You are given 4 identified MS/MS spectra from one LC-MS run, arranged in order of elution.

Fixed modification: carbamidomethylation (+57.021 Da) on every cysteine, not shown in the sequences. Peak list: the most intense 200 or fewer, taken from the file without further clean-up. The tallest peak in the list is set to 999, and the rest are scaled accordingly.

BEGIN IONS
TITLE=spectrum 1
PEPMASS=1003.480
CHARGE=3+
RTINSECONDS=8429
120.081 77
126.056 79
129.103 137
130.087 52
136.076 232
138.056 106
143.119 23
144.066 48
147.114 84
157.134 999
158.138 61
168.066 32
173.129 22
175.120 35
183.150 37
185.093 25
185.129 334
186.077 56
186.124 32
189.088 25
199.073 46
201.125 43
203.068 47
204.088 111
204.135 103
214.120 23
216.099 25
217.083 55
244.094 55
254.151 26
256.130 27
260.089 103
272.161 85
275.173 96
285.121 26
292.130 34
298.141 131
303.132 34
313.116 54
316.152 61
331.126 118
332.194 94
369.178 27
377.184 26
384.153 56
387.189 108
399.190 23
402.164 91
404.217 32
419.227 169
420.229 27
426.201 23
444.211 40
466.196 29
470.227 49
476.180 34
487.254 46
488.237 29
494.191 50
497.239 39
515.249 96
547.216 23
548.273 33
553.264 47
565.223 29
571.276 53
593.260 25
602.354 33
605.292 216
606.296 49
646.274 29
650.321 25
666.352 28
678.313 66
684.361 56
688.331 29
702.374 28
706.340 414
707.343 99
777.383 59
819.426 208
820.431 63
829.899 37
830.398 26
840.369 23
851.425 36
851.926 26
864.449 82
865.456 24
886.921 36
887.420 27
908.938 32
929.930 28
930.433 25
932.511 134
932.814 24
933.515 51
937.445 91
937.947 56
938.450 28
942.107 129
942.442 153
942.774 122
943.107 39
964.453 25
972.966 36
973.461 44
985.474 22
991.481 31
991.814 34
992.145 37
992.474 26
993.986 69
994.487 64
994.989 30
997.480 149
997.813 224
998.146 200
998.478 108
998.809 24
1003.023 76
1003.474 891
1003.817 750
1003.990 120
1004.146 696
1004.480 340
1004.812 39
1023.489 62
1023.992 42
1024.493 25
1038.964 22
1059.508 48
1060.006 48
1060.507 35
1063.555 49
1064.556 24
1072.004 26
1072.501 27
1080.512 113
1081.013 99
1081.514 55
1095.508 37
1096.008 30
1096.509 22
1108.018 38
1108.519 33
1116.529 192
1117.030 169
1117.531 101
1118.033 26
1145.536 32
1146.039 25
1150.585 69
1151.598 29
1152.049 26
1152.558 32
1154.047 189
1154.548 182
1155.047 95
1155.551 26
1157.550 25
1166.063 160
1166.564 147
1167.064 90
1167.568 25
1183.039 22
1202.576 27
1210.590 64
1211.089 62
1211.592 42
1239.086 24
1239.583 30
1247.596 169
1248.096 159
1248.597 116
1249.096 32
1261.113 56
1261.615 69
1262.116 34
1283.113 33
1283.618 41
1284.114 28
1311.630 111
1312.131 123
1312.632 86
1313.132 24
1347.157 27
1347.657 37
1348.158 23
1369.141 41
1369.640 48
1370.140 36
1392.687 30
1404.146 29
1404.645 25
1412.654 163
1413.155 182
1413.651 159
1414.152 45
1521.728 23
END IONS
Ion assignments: 120.081 -> imm F, 129.103 -> y1-18, 130.087 -> y1-17, 147.114 -> y1, 189.088 -> a2, 199.073 -> b2-18, 201.125 -> y2-17, 217.083 -> b2, 254.151 -> internal TVA-18, 272.161 -> internal TVA, 275.173 -> y3, 298.141 -> b3-18, 313.116 -> internal QDS-18, 316.152 -> b3, 331.126 -> internal QDS, 369.178 -> b4-18, 387.189 -> b4, 404.217 -> y4, 470.227 -> b5-18, 488.237 -> b5, 571.276 -> b6-18, 602.354 -> y6, 684.361 -> b7-18, 702.374 -> b7, 851.425 -> y16^2, 851.926 -> y16^2 13C, 908.938 -> y17^2, 964.453 -> y18-17^2, 972.966 -> y18^2, 973.461 -> y18^2 13C, 997.480 -> parent-18^3, 997.813 -> parent-18^3 13C, 998.146 -> parent-18^3 13C2, 998.478 -> parent-18^3 13C3, 1023.489 -> y19^2, 1023.992 -> y19^2 13C, 1024.493 -> y19^2 13C2, 1072.004 -> y20-17^2, 1072.501 -> y20-17^2 13C, 1080.512 -> y20^2, 1081.013 -> y20^2 13C, 1081.514 -> y20^2 13C2, 1145.536 -> y21-17^2, 1146.039 -> y21-17^2 13C, 1154.047 -> y21^2, 1154.548 -> y21^2 13C, 1155.047 -> y21^2 13C2, 1155.551 -> y21^2 13C3, 1210.590 -> y22^2, 1211.089 -> y22^2 13C, 1211.592 -> y22^2 13C2, 1261.113 -> y23^2, 1261.615 -> y23^2 13C, 1262.116 -> y23^2 13C2, 1311.630 -> y24^2, 1312.131 -> y24^2 13C, 1312.632 -> y24^2 13C2, 1313.132 -> y24^2 13C3, 1347.157 -> y25^2, 1347.657 -> y25^2 13C, 1348.158 -> y25^2 13C2
Plausible peptides: {"DTVATTLFNTQDSSDLAERPEDVVEGAK": "98%"}
Molecular formula: C126H202N34O51 | Share of listed intensity explained: 25%

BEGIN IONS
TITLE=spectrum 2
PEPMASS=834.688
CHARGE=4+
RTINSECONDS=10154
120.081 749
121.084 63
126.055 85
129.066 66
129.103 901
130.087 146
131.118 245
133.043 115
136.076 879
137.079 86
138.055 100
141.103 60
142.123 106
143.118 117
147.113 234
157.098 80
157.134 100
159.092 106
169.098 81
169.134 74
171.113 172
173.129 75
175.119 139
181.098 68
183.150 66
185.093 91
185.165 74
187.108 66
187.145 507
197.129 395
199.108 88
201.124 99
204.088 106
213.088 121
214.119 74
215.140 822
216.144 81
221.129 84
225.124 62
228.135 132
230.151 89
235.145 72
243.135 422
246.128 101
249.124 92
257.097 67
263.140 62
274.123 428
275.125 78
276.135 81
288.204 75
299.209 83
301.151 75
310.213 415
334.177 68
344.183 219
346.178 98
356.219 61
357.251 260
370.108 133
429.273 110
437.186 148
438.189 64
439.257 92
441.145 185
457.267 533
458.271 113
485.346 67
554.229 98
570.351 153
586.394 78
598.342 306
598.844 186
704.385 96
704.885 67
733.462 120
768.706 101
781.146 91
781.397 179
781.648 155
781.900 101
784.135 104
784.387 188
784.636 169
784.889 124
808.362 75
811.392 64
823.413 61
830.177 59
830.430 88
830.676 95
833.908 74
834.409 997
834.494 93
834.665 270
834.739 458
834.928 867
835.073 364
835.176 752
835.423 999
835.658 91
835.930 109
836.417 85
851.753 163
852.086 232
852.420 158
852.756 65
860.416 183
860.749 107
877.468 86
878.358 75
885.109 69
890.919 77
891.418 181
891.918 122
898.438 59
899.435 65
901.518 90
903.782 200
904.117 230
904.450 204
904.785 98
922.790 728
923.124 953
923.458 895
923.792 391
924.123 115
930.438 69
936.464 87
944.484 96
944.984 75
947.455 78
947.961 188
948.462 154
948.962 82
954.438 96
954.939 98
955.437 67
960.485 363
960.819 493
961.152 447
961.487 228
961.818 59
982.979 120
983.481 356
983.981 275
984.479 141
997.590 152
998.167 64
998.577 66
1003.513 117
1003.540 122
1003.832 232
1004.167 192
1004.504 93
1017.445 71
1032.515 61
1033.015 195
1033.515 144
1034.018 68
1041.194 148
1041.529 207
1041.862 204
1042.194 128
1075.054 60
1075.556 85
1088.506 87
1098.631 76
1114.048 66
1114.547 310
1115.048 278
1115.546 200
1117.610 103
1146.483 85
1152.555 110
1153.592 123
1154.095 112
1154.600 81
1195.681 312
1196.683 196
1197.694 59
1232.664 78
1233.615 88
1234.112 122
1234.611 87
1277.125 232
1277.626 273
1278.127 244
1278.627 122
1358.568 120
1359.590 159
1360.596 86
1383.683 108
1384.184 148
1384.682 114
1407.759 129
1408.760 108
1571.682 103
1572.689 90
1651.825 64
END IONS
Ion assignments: 120.081 -> imm F, 121.084 -> imm F 13C, 129.103 -> y1-18, 130.087 -> y1-17, 133.043 -> imm C(cam), 136.076 -> imm Y, 137.079 -> imm Y 13C, 143.118 -> internal IG-28, 147.113 -> y1, 157.098 -> internal GV, 169.098 -> internal VS-18, 171.113 -> internal IG, 181.098 -> internal PT-18, 185.093 -> internal PD-28, 187.108 -> internal VS, 187.145 -> a2, 197.129 -> b2-18, 199.108 -> internal PT, 213.088 -> internal PD, 214.119 -> internal GGV, 215.140 -> b2, 216.144 -> b2 13C, 221.129 -> internal TF-28, 225.124 -> internal LE-18, 228.135 -> internal IGG, 230.151 -> internal TK, 243.135 -> internal LE, 249.124 -> internal TF, 301.151 -> internal GGVS, 310.213 -> b3-18, 344.183 -> internal TLE, 356.219 -> internal LEI, 357.251 -> y3, 429.273 -> a4, 439.257 -> b4-18, 457.267 -> b4, 458.271 -> b4 13C, 485.346 -> y4, 570.351 -> b5, 586.394 -> y5, 598.342 -> y10^2, 598.844 -> y10^2 13C, 704.385 -> y12^2, 704.885 -> y12^2 13C, 733.462 -> y6, 781.146 -> y28^4, 781.397 -> y28^4 13C, 781.648 -> y28^4 13C2, 781.900 -> y28^4 13C3, 830.177 -> parent-18^4, 830.430 -> parent-17^4, 830.676 -> parent-17^4 13C, 851.753 -> y22^3, 852.086 -> y22^3 13C, 852.420 -> y22^3 13C2, 852.756 -> y22^3 13C3, 903.782 -> y24^3, 904.117 -> y24^3 13C, 904.450 -> y24^3 13C2, 904.785 -> y24^3 13C3, 922.790 -> y25^3, 923.124 -> y25^3 13C, 923.458 -> y25^3 13C2, 923.792 -> y25^3 13C3, 944.484 -> y16^2, 944.984 -> y16^2 13C, 960.485 -> y26^3, 960.819 -> y26^3 13C, 961.152 -> y26^3 13C2, 961.487 -> y26^3 13C3, 1041.194 -> y28^3, 1041.529 -> y28^3 13C, 1041.862 -> y28^3 13C2, 1042.194 -> y28^3 13C3, 1098.631 -> y9, 1153.592 -> y20^2, 1154.095 -> y20^2 13C, 1154.600 -> y20^2 13C2, 1195.681 -> y10, 1196.683 -> y10 13C, 1197.694 -> y10 13C2, 1233.615 -> y21^2, 1234.112 -> y21^2 13C, 1234.611 -> y21^2 13C2, 1277.125 -> y22^2, 1277.626 -> y22^2 13C, 1278.127 -> y22^2 13C2, 1278.627 -> y22^2 13C3, 1383.683 -> y25^2, 1384.184 -> y25^2 13C, 1384.682 -> y25^2 13C2, 1407.759 -> y12, 1408.760 -> y12 13C, 1651.825 -> y14
Plausible peptides: {"ITLEIGGVSCSAFLHVDEPDPTYTFTKPLK": "99%"}
Molecular formula: C152H235N35O47S | Share of listed intensity explained: 55% | Protein's organism: Bombyx mori

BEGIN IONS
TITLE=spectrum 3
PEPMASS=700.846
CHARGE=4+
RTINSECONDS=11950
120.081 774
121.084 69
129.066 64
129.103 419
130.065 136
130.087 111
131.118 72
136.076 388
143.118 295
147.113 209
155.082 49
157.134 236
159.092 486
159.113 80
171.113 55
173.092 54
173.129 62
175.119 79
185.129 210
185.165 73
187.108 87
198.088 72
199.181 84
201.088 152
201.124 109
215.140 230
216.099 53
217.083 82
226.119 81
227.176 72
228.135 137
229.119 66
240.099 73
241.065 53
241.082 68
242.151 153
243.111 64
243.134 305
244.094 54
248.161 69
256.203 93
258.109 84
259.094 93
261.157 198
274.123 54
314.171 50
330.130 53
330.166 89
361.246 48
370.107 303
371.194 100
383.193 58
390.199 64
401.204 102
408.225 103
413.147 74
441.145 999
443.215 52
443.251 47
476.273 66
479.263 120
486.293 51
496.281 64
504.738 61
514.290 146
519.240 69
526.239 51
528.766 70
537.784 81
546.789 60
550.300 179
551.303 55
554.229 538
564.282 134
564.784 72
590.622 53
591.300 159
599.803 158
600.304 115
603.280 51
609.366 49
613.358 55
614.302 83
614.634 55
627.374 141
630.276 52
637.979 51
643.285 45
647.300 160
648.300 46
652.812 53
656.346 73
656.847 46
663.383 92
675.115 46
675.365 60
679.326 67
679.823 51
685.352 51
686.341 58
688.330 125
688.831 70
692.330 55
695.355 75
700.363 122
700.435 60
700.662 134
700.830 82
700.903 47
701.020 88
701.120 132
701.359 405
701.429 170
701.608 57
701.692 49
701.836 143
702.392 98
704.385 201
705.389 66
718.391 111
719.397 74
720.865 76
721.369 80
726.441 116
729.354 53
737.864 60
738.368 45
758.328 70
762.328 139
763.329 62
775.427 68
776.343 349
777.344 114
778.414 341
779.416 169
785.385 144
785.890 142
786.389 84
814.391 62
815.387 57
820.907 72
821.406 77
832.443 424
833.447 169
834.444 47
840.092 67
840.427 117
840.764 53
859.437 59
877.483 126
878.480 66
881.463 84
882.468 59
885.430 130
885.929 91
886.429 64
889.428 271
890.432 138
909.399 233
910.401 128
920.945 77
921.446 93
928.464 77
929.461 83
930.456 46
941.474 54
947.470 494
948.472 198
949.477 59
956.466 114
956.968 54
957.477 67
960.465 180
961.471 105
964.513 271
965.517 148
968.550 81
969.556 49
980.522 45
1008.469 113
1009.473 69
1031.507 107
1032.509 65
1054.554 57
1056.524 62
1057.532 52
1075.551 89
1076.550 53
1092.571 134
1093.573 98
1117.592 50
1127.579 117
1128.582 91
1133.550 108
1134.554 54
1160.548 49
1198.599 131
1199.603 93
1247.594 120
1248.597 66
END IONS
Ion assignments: 129.103 -> y1-18, 130.087 -> y1-17, 147.113 -> y1, 215.140 -> a2, 243.134 -> b2, 261.157 -> y2, 314.171 -> b3, 330.130 -> internal EAE, 371.194 -> internal ELQ, 390.199 -> y3, 443.215 -> b4, 519.240 -> y4, 528.766 -> b9^2, 564.282 -> b10^2, 564.784 -> b10^2 13C, 599.803 -> b11^2, 600.304 -> b11^2 13C, 630.276 -> y5-17, 647.300 -> y5, 648.300 -> y5 13C, 656.346 -> b12^2, 656.847 -> b12^2 13C, 686.341 -> b6, 720.865 -> b13^2, 721.369 -> b13^2 13C, 758.328 -> y6-18, 776.343 -> y6, 777.344 -> y6 13C, 785.385 -> b14^2, 785.890 -> b14^2 13C, 786.389 -> b14^2 13C2, 820.907 -> b15^2, 821.406 -> b15^2 13C, 885.430 -> b16^2, 885.929 -> b16^2 13C, 886.429 -> b16^2 13C2, 889.428 -> y7, 890.432 -> y7 13C, 920.945 -> b17^2, 921.446 -> b17^2 13C, 928.464 -> b8, 929.461 -> b8 13C, 956.466 -> b18^2, 956.968 -> b18^2 13C, 957.477 -> b18^2 13C2, 960.465 -> y8, 961.471 -> y8 13C, 1031.507 -> y9, 1032.509 -> y9 13C, 1056.524 -> b9, 1057.532 -> b9 13C, 1160.548 -> y10, 1198.599 -> b11, 1199.603 -> b11 13C
Plausible peptides: {"LEAEKDELQAALEEAEAALEQEENK": "99%"}
Molecular formula: C117H190N30O49 | Share of listed intensity explained: 26%
Looks chimeric with: LASEILVQNWDGALDDLTK, charge 3, m/z 701.04; its peaks: 185.129 -> b2, 248.161 -> y2, 361.246 -> y3, 401.204 -> b4, 476.273 -> y4, 514.290 -> b5, 591.300 -> y5, 627.374 -> b6, 704.385 -> y6, 726.441 -> b7, 832.443 -> y8, 947.470 -> y9, 1133.550 -> y10, 1247.594 -> y11

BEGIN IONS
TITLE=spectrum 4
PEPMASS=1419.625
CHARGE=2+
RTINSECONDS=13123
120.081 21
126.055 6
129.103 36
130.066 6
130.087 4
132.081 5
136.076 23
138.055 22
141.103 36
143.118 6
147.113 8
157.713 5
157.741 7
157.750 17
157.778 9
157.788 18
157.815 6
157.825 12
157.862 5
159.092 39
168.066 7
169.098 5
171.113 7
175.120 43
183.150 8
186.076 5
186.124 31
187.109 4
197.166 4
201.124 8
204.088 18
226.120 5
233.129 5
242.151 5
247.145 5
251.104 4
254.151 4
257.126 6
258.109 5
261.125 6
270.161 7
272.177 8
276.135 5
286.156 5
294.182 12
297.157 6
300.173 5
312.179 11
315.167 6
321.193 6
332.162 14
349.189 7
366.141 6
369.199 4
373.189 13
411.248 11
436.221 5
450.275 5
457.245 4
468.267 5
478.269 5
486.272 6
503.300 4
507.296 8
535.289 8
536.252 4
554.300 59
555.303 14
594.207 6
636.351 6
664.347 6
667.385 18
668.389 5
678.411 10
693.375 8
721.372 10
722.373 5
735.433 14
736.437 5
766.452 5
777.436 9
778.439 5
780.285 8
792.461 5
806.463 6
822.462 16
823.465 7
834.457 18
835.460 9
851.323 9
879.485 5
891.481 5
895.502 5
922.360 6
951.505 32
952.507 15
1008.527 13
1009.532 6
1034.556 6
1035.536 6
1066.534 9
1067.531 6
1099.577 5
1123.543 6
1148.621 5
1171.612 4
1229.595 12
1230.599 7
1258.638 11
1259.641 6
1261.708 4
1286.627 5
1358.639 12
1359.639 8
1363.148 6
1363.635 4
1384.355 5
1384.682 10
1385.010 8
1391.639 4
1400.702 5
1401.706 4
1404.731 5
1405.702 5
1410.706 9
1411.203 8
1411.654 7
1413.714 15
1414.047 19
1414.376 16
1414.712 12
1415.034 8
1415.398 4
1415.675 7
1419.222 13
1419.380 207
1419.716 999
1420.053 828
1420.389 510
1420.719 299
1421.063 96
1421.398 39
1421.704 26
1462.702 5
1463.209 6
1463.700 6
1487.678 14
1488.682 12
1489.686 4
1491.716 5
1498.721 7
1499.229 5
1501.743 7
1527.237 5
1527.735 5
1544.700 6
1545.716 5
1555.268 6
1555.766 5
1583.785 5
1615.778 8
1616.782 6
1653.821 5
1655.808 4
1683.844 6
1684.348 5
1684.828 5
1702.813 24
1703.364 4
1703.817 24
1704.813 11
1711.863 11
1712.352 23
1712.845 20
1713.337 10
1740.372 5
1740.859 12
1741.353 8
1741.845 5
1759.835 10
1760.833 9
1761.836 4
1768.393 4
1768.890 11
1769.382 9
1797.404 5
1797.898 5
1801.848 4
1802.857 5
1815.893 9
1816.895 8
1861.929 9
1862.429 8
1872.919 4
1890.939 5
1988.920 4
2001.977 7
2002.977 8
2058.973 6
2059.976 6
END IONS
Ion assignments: 120.081 -> imm F, 129.103 -> y1-18, 130.087 -> y1-17, 136.076 -> imm Y, 147.113 -> y1, 159.092 -> imm W, 294.182 -> y2, 457.245 -> y3, 554.300 -> y4, 555.303 -> y4 13C, 594.207 -> b5, 667.385 -> y5, 668.389 -> y5 13C, 766.452 -> y6, 780.285 -> b6, 851.323 -> b7, 895.502 -> y7, 922.360 -> b8, 1171.612 -> y9, 1258.638 -> y10, 1259.641 -> y10 13C, 1501.743 -> y12, 1801.848 -> y15, 1802.857 -> y15 13C
Plausible peptides: {"ADYDEWAADGNEGWSFEEVLPYFK": "90%"}
Molecular formula: C132H172N28O43 | Share of listed intensity explained: 7% | Protein's organism: Bombyx mori

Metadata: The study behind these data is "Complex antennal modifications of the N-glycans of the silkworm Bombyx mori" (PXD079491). Taxon: Bombyx mori. Silkworm proteins, HILIC-enriched and trypsin-digested in solution (or gel bands in-gel digested), run on an Ultimate 3000 nano-HPLC with PepMap precolumn and a Q Exactive HF by LC-MS/MS. Sample conditions: extract: HILIC glycopeptide enrichment, trypsin in-solution digest. Enzymatic digestion was performed using trypsin. These are HCD spectra acquired on Q Exactive HF.